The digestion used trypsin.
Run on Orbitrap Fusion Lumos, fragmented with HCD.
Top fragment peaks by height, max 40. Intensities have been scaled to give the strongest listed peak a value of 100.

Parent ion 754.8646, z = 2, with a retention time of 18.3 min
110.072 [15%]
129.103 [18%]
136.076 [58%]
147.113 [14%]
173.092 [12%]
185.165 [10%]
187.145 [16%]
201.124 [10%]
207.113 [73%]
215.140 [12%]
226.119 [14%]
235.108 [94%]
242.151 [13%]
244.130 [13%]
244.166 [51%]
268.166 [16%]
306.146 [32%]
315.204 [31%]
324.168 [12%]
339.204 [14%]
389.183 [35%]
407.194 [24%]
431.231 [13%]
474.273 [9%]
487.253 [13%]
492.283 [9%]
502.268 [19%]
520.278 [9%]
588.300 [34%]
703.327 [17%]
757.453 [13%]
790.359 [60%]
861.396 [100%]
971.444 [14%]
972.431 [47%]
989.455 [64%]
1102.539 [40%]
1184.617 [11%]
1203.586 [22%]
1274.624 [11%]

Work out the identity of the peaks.
147.113 -> y1 +K, 244.166 -> y2 +P, 315.204 -> y3 +A, 487.253 -> y5 +GD, 588.300 -> y6 +T, 703.327 -> y7 +D, 790.359 -> y8 +S, 861.396 -> y9 +A, 989.455 -> y10 +Q, 1102.539 -> y11 +L, 1203.586 -> y12 +T, 1274.624 -> y13 +A, 235.108 -> b2 +YA, 306.146 -> b3 +A, 407.194 -> b4 +T, 520.278 -> b5 +L, 129.103 -> y1-H2O, 971.444 -> y10-H2O, 972.431 -> y10-NH3, 389.183 -> b4-H2O, 502.268 -> b5-H2O, 207.113 -> a2, 492.283 -> a5, 173.092 -> int AT, 187.145 -> int TL-CO, 215.140 -> int TL, 226.119 -> int AAT-H2O, 242.151 -> int LQ, 244.130 -> int AAT, 136.076 -> Imm-Y

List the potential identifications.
{"YAATLQASDTGDAPK": "99%"}

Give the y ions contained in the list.
y1, y2, y3, y5, y6, y7, y8, y9, y10, y11, y12 and y13.

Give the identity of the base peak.
The ion observed at m/z 861.396 is y9. It represents the last 9 residues (ASDTGDAPK), charge 1+.

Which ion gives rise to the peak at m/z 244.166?
The signal at m/z 244.166 is annotated y2: the last 2 residues (PK), charge 1+.

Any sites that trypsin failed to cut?
No missed sites.